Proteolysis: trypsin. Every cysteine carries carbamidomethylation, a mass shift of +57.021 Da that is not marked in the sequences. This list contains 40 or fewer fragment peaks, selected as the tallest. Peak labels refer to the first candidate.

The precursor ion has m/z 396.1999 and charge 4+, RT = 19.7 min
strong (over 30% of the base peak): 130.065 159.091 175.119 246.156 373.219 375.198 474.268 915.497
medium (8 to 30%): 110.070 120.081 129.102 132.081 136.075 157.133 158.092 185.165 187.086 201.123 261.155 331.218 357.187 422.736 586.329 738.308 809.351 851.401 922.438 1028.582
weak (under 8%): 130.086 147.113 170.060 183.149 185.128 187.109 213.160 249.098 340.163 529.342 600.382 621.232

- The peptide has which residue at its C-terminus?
  It is arginine (R).

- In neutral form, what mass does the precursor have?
  1580.770 Da, the result of (m/z minus 1.00728) times 4.

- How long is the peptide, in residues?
  Its length is 14 residues.

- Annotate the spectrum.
  imm(W)	159.09
y3	375.20
y1	175.12
y2	246.16
y4	474.27
imm(H)	110.07
b9	922.44
a2	185.17
b8	851.40
y3-H2O	357.19
y1-NH3	158.09
b2	213.16

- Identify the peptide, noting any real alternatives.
  1) IVQHSNGDAWVEAR: 0.99

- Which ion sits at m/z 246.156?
  m/z 246.156 is due to y2, that is, the last 2 residues (AR), charge 1+.

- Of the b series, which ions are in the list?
  b2, b8 and b9.

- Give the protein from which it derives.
  Iron-sulfur cluster biogenesis chaperone, mitochondrial (SMACR_03781, A0A8S8ZHR6), residues 136 to 149.

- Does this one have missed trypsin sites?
  No.